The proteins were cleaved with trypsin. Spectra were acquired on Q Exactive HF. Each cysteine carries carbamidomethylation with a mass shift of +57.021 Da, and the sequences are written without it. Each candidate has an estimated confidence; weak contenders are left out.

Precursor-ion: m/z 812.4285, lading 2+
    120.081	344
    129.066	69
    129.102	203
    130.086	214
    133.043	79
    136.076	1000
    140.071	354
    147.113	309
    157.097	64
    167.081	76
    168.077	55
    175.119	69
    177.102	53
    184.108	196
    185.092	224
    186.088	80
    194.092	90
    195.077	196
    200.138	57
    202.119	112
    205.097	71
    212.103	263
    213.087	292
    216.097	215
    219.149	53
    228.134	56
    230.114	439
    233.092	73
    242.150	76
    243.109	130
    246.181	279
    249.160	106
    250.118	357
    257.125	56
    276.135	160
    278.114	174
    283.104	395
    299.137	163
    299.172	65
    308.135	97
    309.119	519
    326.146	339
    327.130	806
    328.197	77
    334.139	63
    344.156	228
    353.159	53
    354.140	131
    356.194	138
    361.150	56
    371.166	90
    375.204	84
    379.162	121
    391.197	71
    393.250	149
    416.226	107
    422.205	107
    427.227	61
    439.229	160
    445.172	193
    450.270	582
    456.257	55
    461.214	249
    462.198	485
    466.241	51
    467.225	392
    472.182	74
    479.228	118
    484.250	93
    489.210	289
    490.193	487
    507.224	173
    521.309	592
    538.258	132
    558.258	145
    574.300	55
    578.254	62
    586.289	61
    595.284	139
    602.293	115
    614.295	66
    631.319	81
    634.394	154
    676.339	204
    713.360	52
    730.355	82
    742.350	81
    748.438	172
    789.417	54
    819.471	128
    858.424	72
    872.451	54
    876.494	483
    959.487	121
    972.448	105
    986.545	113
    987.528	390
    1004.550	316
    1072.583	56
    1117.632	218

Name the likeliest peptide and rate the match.
1. QTNYIQGANIAGFVK, confident

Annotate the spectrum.
imm. F: 120.08
int GA: 129.07
y1-H2O: 129.10
y1-NH3: 130.09
imm. Y: 136.08
y1: 147.11
int GF-CO: 177.10
int QG: 186.09
int NI-CO: 200.14
a2: 202.12
int GF: 205.10
b2-H2O: 212.10
b2-NH3: 213.09
int TN: 216.10
int NI: 228.13
b2: 230.11
int IQ: 242.15
int GAN: 243.11
y2: 246.18
int NY-CO: 250.12
int QGA: 257.13
int AGF: 276.14
int NY: 278.11
int IQG: 299.17
b3-H2O: 326.15
b3-NH3: 327.13
b3: 344.16
int GANI: 356.19
int TNY-H2O: 361.15
int QGAN: 371.17
int AGFV: 375.20
int TNY: 379.16
int NYI: 391.20
y3: 393.25
y4: 450.27
a4: 479.23
b4-H2O: 489.21
b4-NH3: 490.19
b4: 507.22
y5: 521.31
b5-H2O: 602.29
y6: 634.39
b6-H2O: 730.36
y7: 748.44
y8: 819.47
y9: 876.49
b9-H2O: 972.45
y10-NH3: 987.53
y10: 1004.55
y11: 1117.63

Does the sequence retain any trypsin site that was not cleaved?
No site was missed.

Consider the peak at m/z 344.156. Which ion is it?
Identity of m/z 344.156: b3 - the first 3 residues (QTN), charge 1+.

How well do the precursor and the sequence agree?
Calculated m/z: 812.4281; error: +0.5 ppm.